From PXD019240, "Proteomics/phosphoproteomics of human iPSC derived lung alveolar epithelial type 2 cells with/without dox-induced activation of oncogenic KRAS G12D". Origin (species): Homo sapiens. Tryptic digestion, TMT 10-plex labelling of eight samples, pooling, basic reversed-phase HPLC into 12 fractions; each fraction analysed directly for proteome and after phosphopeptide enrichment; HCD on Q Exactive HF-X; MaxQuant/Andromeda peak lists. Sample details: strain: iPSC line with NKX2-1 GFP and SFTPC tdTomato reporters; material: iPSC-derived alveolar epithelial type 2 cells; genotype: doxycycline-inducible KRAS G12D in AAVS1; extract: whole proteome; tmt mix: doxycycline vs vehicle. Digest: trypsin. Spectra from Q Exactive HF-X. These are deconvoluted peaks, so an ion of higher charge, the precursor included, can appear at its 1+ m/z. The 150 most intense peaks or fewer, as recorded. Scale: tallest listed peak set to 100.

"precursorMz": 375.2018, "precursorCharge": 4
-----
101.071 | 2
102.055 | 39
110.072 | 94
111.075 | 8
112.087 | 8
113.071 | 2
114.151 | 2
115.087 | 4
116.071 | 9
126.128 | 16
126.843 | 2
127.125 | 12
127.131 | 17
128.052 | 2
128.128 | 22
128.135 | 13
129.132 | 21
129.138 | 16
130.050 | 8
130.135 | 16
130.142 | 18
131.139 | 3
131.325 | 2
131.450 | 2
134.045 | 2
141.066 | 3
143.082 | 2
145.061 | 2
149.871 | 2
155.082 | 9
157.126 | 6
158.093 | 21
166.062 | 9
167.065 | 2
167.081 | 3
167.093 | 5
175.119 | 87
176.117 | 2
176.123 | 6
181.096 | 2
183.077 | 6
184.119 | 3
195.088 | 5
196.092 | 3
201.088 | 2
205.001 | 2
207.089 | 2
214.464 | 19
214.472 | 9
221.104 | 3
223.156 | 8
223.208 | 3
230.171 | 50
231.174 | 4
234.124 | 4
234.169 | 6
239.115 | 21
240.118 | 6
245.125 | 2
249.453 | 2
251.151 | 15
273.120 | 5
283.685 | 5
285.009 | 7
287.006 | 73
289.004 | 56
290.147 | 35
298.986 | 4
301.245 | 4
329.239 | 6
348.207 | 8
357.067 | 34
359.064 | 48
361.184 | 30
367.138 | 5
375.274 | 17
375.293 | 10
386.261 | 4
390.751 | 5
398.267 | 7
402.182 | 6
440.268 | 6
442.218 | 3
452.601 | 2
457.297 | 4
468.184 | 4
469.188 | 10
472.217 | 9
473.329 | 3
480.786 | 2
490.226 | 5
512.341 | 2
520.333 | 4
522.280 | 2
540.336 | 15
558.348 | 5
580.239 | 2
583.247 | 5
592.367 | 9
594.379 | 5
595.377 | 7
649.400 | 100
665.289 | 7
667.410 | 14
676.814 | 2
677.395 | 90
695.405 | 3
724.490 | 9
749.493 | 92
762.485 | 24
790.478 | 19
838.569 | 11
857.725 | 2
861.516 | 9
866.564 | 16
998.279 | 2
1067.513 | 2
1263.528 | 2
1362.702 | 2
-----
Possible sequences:
#1 EAK(+229.16)HIAEEADR (high)
Share of listed intensity explained: 47%
Cleavages seen: 8 of 10
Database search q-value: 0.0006
Precursor neutral mass: 1496.778 Da
Assignments: 175.12 y1, 290.15 y2, 361.18 y3, 181.10 y3(2+), 490.23 y4, 201.09 b2, 558.35 b3, 695.41 b4, 348.21 b4(2+), 440.27 b6(2+), 158.09 y1-NH3, 273.12 y2-NH3, 472.22 y4-H2O, 183.08 b2-H2O, 540.34 b3-H2O, 677.40 b4-H2O, 790.48 b5-H2O, 861.52 b6-H2O, 102.06 a1, 667.41 a4, 110.07 immonium H, 112.09 immonium R-NH3, 230.17 whole tag, 126.13 tag reporter, 127.13 tag reporter, 127.13 tag reporter, 128.13 tag reporter, 128.14 tag reporter, 129.13 tag reporter, 129.14 tag reporter, 130.14 tag reporter, 130.14 tag reporter, 131.14 tag reporter, 111.08 immonium H iso1, 176.12 y1 iso1, 231.17 whole tag iso1